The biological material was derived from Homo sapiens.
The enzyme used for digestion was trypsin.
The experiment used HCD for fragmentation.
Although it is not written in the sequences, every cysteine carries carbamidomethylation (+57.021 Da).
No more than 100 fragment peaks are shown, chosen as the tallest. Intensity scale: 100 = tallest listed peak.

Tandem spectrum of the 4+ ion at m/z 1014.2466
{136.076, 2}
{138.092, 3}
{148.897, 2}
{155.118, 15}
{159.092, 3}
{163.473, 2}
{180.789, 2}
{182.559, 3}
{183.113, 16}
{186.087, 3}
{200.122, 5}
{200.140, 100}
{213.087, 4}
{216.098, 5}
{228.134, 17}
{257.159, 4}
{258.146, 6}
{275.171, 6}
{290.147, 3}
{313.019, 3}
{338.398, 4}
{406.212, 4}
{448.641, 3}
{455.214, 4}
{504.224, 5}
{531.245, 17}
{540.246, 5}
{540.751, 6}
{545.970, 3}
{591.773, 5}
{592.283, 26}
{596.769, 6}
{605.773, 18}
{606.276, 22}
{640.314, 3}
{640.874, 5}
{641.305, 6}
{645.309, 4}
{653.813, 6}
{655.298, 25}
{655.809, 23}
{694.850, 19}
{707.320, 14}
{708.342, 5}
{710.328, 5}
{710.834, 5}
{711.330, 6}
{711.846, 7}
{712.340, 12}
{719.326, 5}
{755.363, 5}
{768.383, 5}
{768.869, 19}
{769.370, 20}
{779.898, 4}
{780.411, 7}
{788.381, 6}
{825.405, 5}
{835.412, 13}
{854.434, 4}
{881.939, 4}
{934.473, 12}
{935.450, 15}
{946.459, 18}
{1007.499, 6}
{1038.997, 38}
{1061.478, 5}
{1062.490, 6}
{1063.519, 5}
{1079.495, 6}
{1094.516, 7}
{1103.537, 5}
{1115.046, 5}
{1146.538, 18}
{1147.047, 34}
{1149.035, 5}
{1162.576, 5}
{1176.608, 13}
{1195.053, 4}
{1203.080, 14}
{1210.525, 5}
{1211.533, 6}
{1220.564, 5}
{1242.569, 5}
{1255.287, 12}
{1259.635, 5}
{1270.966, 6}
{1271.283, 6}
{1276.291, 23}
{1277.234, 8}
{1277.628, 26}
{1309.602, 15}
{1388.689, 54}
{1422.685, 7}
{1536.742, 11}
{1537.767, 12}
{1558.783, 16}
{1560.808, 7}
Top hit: NLPGGAWHSIEGSMVILSQGQWM(ox)GLPDLEVKDWMQK (firm)
Mods: oxidation on M23; Elemental formula: C181H277N47O53S3; Calculated mass: 4052.9587 Da; Error: -0.3 ppm; Protein match: Oxidative stress-induced growth inhibitor 1 (OSGIN1, Q9UJX0); Residues: 125-160; Neutral mass: 4052.957 Da; Residues whose order the peaks leave open: N1-L2, P3-E11, G12-S13, S18-Q19, G20-Q21, W22-M23, G24-L25, P26-D27, Q35-K36
Interpreted peaks: 275.171 -> y2; 138.092 -> y2++; 406.212 -> y3; 592.283 -> y4; 707.320 -> y5; 835.412 -> y6; 934.473 -> y7; 1063.519 -> y8; 1176.608 -> y9; 1388.689 -> y11; 694.850 -> y11++; 1558.783 -> y13; 779.898 -> y13++; 946.459 -> y15++; 1038.997 -> y17++; 1146.538 -> y19++; 1203.080 -> y20++; 1259.635 -> y21++; 1276.291 -> y34+++; 228.134 -> b2; 1162.576 -> b11; 653.813 -> b13++; 719.326 -> b14++; 1536.742 -> b15; 768.869 -> b15++; 825.405 -> b16++; 881.939 -> b17++; 257.159 -> y2-H2O; 258.146 -> y2-NH3; 1094.516 -> y18-NH3++; 645.309 -> b13-NH3++; 710.328 -> b14-H2O++; 200.140 -> a2; 186.087 -> int(QG); 213.087 -> int(PD); 216.098 -> int(SQ); 455.214 -> int(PDLE); 504.224 -> int(WM(ox)GL); 606.276 -> int(PGGAWH); 159.092 -> immonium W; 710.834 -> b14-H2O++ 13C; 711.330 -> b14-H2O++ 13C2; 769.370 -> b15++ 13C; 1147.047 -> y19++ 13C